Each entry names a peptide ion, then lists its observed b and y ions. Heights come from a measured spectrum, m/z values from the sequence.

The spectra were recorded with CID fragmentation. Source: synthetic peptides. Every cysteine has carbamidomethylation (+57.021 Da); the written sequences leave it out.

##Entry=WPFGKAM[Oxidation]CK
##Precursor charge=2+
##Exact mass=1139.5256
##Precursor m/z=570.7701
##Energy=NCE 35
m/z | Abund | label
:-: | :-: | :-:
263.11 | 0.04 | y4^2+
284.14 | 0.15 | b2
307.14 | 0.10 | y2
327.16 | 0.08 | y5^2+
344.18 | 0.05 | b6^2+
429.20 | 0.46 | y7^2+
431.21 | 0.23 | b3
454.18 | 0.24 | y3
477.73 | 1.00 | y8^2+
488.23 | 0.13 | b4
497.72 | 0.20 | b8^2+
525.22 | 0.68 | y4
616.32 | 0.13 | b5
653.31 | 0.12 | y5
710.33 | 0.30 | y6
834.40 | 0.06 | b7
857.40 | 0.59 | y7
954.45 | 0.18 | y8
994.43 | 0.86 | b8
//

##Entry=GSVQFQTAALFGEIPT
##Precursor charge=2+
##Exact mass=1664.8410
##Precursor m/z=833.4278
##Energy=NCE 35
m/z | Abund | label
:-: | :-: | :-:
244.13 | 0.07 | b3
330.20 | 0.07 | y3
372.19 | 0.02 | b4
516.27 | 0.01 | y5
519.26 | 0.04 | b5
647.31 | 0.28 | b6
663.33 | 0.38 | y6
748.36 | 0.13 | b7
776.42 | 0.35 | y7
819.40 | 0.18 | b8
847.46 | 0.07 | y8
890.44 | 0.25 | b9
918.49 | 0.10 | y9
1003.52 | 0.23 | b10
1019.54 | 0.22 | y10
1147.60 | 0.10 | y11
1150.59 | 0.24 | b11
1207.61 | 0.04 | b12
1294.67 | 0.05 | y12
1336.65 | 0.21 | b13
1422.73 | 0.07 | y13
1449.74 | 1.00 | b14
//

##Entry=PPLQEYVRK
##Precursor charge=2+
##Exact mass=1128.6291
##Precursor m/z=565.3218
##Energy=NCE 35
m/z | Abund | label
:-: | :-: | :-:
195.11 | 0.02 | b2
303.21 | 0.03 | y2
308.20 | 0.04 | b3
347.70 | 0.01 | y5^2+
402.28 | 0.05 | y3
411.73 | 0.03 | y6^2+
436.26 | 0.07 | b4
468.27 | 0.12 | y7^2+
492.27 | 0.24 | b8^2+
516.80 | 1.00 | y8^2+
694.39 | 0.18 | y5
728.36 | 0.03 | b6
822.45 | 0.20 | y6
827.43 | 0.05 | b7
935.53 | 0.12 | y7
983.53 | 0.02 | b8
1032.58 | 0.14 | y8
//

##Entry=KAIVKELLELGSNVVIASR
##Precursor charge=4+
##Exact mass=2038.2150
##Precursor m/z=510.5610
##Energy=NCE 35
m/z | Abund | label
:-: | :-: | :-:
157.12 | 0.01 | b3^2+
167.10 | 0.01 | y3^2+
175.12 | 0.01 | y1
200.14 | 0.01 | b2
223.64 | 0.05 | y4^2+
223.81 | 0.05 | b6^3+
262.15 | 0.03 | y2
273.17 | 0.08 | y5^2+
299.20 | 0.01 | b8^3+
313.22 | 0.01 | b3
322.71 | 0.01 | y6^2+
333.19 | 0.15 | y3
335.22 | 0.01 | b6^2+
342.22 | 0.01 | b9^3+
379.91 | 0.01 | b10^3+
391.76 | 0.01 | b7^2+
398.92 | 0.01 | b11^3+
412.29 | 0.01 | b4
423.25 | 0.01 | y8^2+
427.93 | 0.01 | b12^3+
446.27 | 0.55 | y4
448.30 | 0.03 | b8^2+
451.76 | 0.01 | y9^2+
465.95 | 0.02 | b13^3+
498.97 | 0.24 | b14^3+
512.82 | 0.01 | b9^2+
531.99 | 0.53 | b15^3+
540.39 | 0.01 | b5
543.32 | 0.01 | y15^3+
545.34 | 0.19 | y5
569.69 | 0.12 | b16^3+
572.82 | 0.01 | y11^2+
576.34 | 0.01 | y16^3+
593.36 | 0.06 | b17^3+
597.88 | 0.01 | b11^2+
622.38 | 0.01 | b18^3+
629.36 | 0.01 | y12^2+
637.71 | 0.01 | y18^3+
641.39 | 0.01 | b12^2+
644.41 | 0.01 | y6
669.43 | 0.01 | b6
685.90 | 0.01 | y13^2+
698.41 | 0.47 | b13^2+
747.95 | 1.00 | b14^2+
758.45 | 0.01 | y7
782.51 | 0.01 | b7
797.48 | 0.24 | b15^2+
814.47 | 0.01 | y15^2+
845.48 | 0.01 | y8
854.02 | 0.01 | b16^2+
889.54 | 0.01 | b17^2+
895.60 | 0.01 | b8
902.51 | 0.01 | y9
1024.64 | 0.01 | b9
1137.72 | 0.01 | b10
1281.78 | 0.01 | b12
//

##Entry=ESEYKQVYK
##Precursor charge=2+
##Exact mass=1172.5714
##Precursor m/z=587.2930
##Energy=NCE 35
m/z | Abund | label
:-: | :-: | :-:
217.08 | 0.02 | b2
269.16 | 0.01 | y4^2+
310.18 | 0.47 | y2
333.20 | 0.01 | y5^2+
346.12 | 0.06 | b3
383.17 | 0.01 | b6^2+
409.24 | 0.17 | y3
414.73 | 0.61 | y6^2+
479.26 | 0.14 | y7^2+
509.19 | 0.03 | b4
514.24 | 0.04 | b8^2+
522.77 | 1.00 | y8^2+
537.30 | 0.34 | y4
637.28 | 0.03 | b5
665.40 | 0.47 | y5
765.34 | 0.06 | b6
828.46 | 0.66 | y6
864.41 | 0.23 | b7
957.50 | 0.16 | y7
1027.47 | 0.28 | b8
1044.54 | 0.01 | y8
//

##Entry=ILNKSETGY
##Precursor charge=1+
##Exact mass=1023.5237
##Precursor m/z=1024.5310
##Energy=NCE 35
m/z | Abund | label
:-: | :-: | :-:
340.15 | 0.01 | y3
341.22 | 0.13 | b3
469.19 | 0.30 | y4
469.31 | 0.30 | b4
556.22 | 0.32 | y5
556.35 | 0.32 | b5
684.32 | 0.43 | y6
685.39 | 0.78 | b6
786.44 | 1.00 | b7
798.36 | 0.71 | y7
843.46 | 0.80 | b8
911.45 | 0.10 | y8
//

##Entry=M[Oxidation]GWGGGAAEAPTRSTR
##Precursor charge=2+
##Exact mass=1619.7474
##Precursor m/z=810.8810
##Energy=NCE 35
m/z | Abund | label
:-: | :-: | :-:
276.17 | 0.03 | y2
363.20 | 0.10 | y3
391.14 | 0.04 | b3
448.16 | 0.05 | b4
459.24 | 0.01 | y8^2+
494.76 | 0.08 | y9^2+
505.19 | 0.02 | b5
519.30 | 0.05 | y4
558.79 | 0.04 | y11^2+
562.21 | 0.02 | b6
587.30 | 0.01 | y12^2+
620.35 | 0.05 | y5
629.79 | 0.06 | b13^2+
633.24 | 0.11 | b7
673.30 | 0.05 | b14^2+
704.28 | 0.15 | b8
708.85 | 0.29 | y14^2+
717.40 | 0.12 | y6
723.83 | 0.05 | b15^2+
737.36 | 0.18 | y15^2+
788.44 | 1.00 | y7
833.32 | 0.13 | b9
904.36 | 0.07 | b10
917.48 | 0.01 | y8
988.52 | 0.02 | y9
1001.41 | 0.01 | b11
1059.55 | 0.02 | y10
1102.46 | 0.01 | b12
1116.58 | 0.06 | y11
1173.60 | 0.05 | y12
1230.62 | 0.05 | y13
1258.56 | 0.03 | b13
1345.60 | 0.02 | b14
1446.64 | 0.10 | b15
1473.72 | 0.04 | y15
//

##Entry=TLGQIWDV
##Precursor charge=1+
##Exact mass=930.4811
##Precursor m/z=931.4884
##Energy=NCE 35
m/z | Abund | label
:-: | :-: | :-:
272.16 | 0.01 | b3
400.22 | 0.17 | b4
419.19 | 0.10 | y3
513.30 | 0.67 | b5
532.28 | 0.12 | y4
660.34 | 0.05 | y5
699.38 | 0.74 | b6
717.36 | 0.20 | y6
814.41 | 1.00 | b7
830.44 | 0.01 | y7
//

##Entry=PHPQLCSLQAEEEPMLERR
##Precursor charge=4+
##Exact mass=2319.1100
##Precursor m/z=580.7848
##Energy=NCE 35
m/z | Abund | label
:-: | :-: | :-:
166.11 | 0.01 | y2^2+
166.59 | 0.01 | b3^2+
175.12 | 0.01 | y1
230.62 | 0.01 | b4^2+
230.63 | 0.01 | y3^2+
235.12 | 0.05 | b2
235.47 | 0.05 | y5^3+
287.16 | 0.02 | b5^2+
287.18 | 0.02 | y4^2+
331.22 | 0.01 | y2
332.17 | 0.01 | b3
353.85 | 0.02 | y8^3+
367.18 | 0.10 | b6^2+
401.22 | 0.10 | y6^2+
410.69 | 0.10 | b7^2+
420.54 | 0.03 | y10^3+
460.23 | 0.04 | b4
460.26 | 0.04 | y3
463.23 | 0.08 | y11^3+
465.74 | 0.03 | y7^2+
467.23 | 0.19 | b8^2+
500.92 | 0.07 | y12^3+
530.27 | 0.14 | y8^2+
531.26 | 0.41 | b9^2+
566.78 | 0.17 | b10^2+
573.31 | 0.08 | b5
573.35 | 0.08 | y4
594.79 | 0.17 | y9^2+
620.97 | 0.04 | y15^3+
630.31 | 0.80 | y10^2+
631.30 | 0.22 | b11^2+
694.34 | 1.00 | y11^2+
696.01 | 0.16 | y17^3+
704.39 | 0.01 | y5
716.01 | 0.02 | b18^3+
733.35 | 0.09 | b6
741.69 | 0.01 | y18^3+
750.88 | 0.16 | y12^2+
760.35 | 0.02 | b13^2+
794.39 | 0.27 | y13^2+
801.44 | 0.01 | y6
820.38 | 0.10 | b7
874.39 | 0.04 | b15^2+
874.41 | 0.04 | y14^2+
930.48 | 0.01 | y7
930.93 | 0.01 | b16^2+
930.95 | 0.01 | y15^2+
933.46 | 0.07 | b8
1043.51 | 0.01 | y17^2+
1059.53 | 0.01 | y8
1061.52 | 0.01 | b9
1073.51 | 0.01 | b18^2+
1132.56 | 0.01 | b10
//